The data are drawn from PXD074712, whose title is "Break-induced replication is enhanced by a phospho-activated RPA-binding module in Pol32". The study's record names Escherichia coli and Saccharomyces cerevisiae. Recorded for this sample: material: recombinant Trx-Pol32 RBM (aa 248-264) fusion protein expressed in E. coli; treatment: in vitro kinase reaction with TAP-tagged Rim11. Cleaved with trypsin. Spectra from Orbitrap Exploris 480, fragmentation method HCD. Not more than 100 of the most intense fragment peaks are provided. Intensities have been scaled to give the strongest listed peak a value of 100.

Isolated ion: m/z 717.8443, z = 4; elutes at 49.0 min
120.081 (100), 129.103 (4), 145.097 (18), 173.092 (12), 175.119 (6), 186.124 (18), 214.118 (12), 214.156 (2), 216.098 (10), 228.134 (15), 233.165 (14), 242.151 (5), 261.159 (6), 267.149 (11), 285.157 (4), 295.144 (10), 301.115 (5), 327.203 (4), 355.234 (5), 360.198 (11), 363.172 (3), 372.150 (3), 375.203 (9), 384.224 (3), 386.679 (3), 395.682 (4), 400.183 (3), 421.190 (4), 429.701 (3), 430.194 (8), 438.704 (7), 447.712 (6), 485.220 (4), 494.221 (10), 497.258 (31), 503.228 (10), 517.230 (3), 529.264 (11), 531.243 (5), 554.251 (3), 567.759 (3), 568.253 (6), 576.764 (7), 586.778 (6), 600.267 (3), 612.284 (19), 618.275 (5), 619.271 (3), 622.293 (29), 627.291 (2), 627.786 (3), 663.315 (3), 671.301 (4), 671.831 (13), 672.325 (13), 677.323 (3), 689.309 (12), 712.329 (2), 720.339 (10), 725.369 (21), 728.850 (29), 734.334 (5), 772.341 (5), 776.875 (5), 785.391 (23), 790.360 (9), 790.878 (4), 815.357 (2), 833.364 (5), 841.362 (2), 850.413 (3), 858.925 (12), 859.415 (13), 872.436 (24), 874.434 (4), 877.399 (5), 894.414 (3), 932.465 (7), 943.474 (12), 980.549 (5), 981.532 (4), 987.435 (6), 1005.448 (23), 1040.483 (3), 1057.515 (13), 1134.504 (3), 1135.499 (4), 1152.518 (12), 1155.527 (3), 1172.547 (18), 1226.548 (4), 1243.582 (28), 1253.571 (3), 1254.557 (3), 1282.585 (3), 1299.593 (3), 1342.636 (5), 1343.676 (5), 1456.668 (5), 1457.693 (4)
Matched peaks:
y1 +R	175.119
y3 +GQ	360.198
y4 +H	497.258
y5 +D	612.284
y6 +L	725.369
y7 +F	872.436
y8 +A	943.474
y9 +N	1057.515
y9 2+	529.264
y10 +D	1172.547
y10 2+	586.778
y11 +A	1243.582
y11 2+	622.293
y12 +V	1342.636
y12 2+	671.831
y13 2+ +N	728.850
y14 2+ +I	785.391
y15 2+ +F	858.925
y16 2+ +F	932.465
b2 +TA	173.092
b5 +DKD	531.243
b6 +S	618.275
b7 +A	689.309
b8 +T	790.360
b8 2+	395.682
b9 +S	877.399
b10 +Q	1005.448
b10 2+	503.228
b11 +F	1152.518
b11 2+	576.764
b12 +F	1299.593
y9-NH3	1040.483
y10-NH3	1155.527
y11-NH3	1226.548
y12-NH3 2+	663.315
y13-NH3 2+	720.339
y14-NH3 2+	776.875
y15-NH3 2+	850.413
b6-H2O	600.267
b7-H2O	671.301
b8-H2O	772.341
b8-H2O 2+	386.679
b9-H2O 2+	430.194
b10-H2O	987.435
b10-H2O 2+	494.221
b11-H2O	1134.504
b11-NH3	1135.499
b11-H2O 2+	567.759
b11-NH3 2+	568.253
a2	145.097
internal NV-CO	186.124
internal NV	214.118
internal SQ	216.098
internal IN	228.134
internal FI-CO	233.165
internal FI	261.159
internal FF-CO	267.149
internal NVA	285.157
internal FF	295.144
internal ADN	301.115
internal INV	327.203
internal ADNA	372.150
internal FIN	375.203
internal NVAD	400.183
Imm-F	120.081
Interpretation: TADKDSATSQFFINVADNAFLDHGQR, 0.99
Modifications: none; Theoretical neutral mass: 2867.3474 Da; Mass error: +0.2 ppm; Share of listed intensity explained: 83%; Bond coverage: 21 of 25; Taxon: Escherichia coli; Neutral mass: 2867.348 Da; Order taken from the database: T1-A2, D3-D5, G24-Q25